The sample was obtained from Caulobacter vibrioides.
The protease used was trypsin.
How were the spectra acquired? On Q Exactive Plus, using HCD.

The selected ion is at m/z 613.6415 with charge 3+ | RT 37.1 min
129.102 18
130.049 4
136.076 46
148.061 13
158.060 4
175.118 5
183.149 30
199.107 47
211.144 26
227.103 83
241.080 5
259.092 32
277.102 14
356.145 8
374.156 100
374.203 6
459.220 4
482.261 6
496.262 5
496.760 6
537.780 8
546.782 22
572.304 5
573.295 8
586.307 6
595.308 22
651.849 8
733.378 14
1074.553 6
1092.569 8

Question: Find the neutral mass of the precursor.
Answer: Neutral mass = 3 × (m/z − 1.00728) = 1837.903 Da.

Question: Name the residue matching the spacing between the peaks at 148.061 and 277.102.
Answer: The observed gap, 129.041, agrees with the residue mass of glutamate (E), 129.043.

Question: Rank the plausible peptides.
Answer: HKVHFDNLTPLYPEE
Estimated confidence: near certain

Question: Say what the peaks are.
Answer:
ion	m/z
y3	374.156
internal-PE	227.103
internal-TP	199.107
immonium Y	136.076
y2-H2O	259.092
internal-PL-CO	183.149
internal-PL	211.144
b9++	546.782
b10++	595.308
b12++	733.378
y2	277.102
y1	148.061
b11++	651.849
b9-H2O++	537.780
b9	1092.569
y3-H2O	356.145
b10-H2O++	586.307
b9-H2O	1074.553
b8++ isotope	496.760
b8++	496.262
y1-H2O	130.049